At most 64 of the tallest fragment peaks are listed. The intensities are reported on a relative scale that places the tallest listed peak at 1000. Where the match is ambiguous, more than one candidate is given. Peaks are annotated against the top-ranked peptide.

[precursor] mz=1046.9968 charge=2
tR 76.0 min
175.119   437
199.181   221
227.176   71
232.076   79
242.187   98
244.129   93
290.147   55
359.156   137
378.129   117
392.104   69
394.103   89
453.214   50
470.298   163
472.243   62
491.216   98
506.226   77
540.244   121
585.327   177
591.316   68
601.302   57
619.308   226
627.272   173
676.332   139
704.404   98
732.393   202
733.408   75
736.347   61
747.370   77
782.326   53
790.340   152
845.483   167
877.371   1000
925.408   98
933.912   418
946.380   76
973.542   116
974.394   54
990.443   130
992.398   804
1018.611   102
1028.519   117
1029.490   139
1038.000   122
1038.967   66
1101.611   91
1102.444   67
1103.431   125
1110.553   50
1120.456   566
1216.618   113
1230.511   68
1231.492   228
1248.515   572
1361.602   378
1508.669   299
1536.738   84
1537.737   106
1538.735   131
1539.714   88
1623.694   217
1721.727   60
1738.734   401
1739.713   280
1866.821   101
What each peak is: [(175.119, "y_1"), (199.181, "a_2"), (227.176, "b_2"), (242.187, "internal LK"), (244.129, "internal KD"), (290.147, "y_2"), (359.156, "internal KDD"), (378.129, "internal DDF"), (453.214, "y_3"), (470.298, "b_4"), (472.243, "internal LKDD"), (491.216, "internal DDFL"), (506.226, "internal KDDF"), (540.244, "y_4"), (585.327, "b_5"), (627.272, "y_5"), (704.404, "a_6"), (732.393, "b_6"), (790.340, "y_6"), (845.483, "b_7"), (877.371, "y_7"), (925.408, "y_15-NH3²⁺"), (933.912, "y_15²⁺"), (973.542, "b_8"), (974.394, "y_8-H2O"), (992.398, "y_8"), (1038.000, "prec-H2O²⁺"), (1102.444, "y_9-H2O"), (1103.431, "y_9-NH3"), (1120.456, "y_9"), (1216.618, "b_10"), (1230.511, "y_10-H2O"), (1231.492, "y_10-NH3"), (1248.515, "y_10"), (1361.602, "y_11"), (1508.669, "y_12"), (1536.738, "b_13-NH3"), (1537.737, "b_13-NH3+i"), (1538.735, "b_13-NH3+2i"), (1623.694, "y_13"), (1738.734, "y_14"), (1866.821, "y_15")]
Best candidate: LLKDDFLQQN(+0.98)SYSSYDR [confident, 99%]
Chemical formula: C92H137N23O33 | Bond coverage: 15 of 16 | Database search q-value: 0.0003 | Protein: H(+)-transporting two-sector ATPase (100037424, A1E9B3) | Precursor neutral mass: 2091.979 Da

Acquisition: Sample organism: Bombyx mori. Conditions of this sample: material: whole animal; time: pupa, day 3 post-pupation; stage: pupa. Proteins were cut into peptides with trypsin. Tandem mass spectra were obtained on Orbitrap Exploris 480 by means of HCD fragmentation.